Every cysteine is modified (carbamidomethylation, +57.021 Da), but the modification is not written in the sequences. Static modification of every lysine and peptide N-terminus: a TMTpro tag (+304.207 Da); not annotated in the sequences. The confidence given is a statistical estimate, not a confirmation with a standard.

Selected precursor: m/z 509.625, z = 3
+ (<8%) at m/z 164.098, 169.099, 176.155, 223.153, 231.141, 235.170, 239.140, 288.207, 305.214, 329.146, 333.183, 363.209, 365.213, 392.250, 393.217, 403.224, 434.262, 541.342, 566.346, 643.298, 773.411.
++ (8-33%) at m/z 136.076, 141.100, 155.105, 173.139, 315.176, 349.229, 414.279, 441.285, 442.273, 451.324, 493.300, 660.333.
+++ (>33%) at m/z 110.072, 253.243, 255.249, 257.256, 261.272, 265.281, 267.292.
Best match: HVVNIGAEDLR
Certainty: 0.55
Neutral mass: 1525.853 Da
Fragment assignments:
110.07: H immonium
442.27: b1
414.28: a1
660.33: y6
541.34: b2
773.41: y7
305.21: whole tag
288.21: y2
643.30: y6-NH3
403.22: y3

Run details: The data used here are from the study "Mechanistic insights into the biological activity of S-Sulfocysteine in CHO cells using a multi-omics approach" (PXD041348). Species sampled: Cricetulus griseus. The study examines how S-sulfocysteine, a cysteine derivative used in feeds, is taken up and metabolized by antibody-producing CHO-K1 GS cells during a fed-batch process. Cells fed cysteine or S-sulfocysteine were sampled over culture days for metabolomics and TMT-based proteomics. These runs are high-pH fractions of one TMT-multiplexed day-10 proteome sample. Cell pellets lysed in RIPA, reduced/alkylated, on-bead trypsin digestion (KingFisher), TMTpro 16plex labeling, mixed, high-pH reversed-phase fractionation; nanoLC on Aurora C18 column with timsTOF Pro in DDA-PASEF positive mode. Conditions of this sample: run type: fraction series; strain: CHO-K1 GS; material: cells; extract: tryptic peptides, high pH reversed-phase fraction; fraction: fraction 2. Protease: trypsin. These spectra were measured on timsTOF Pro.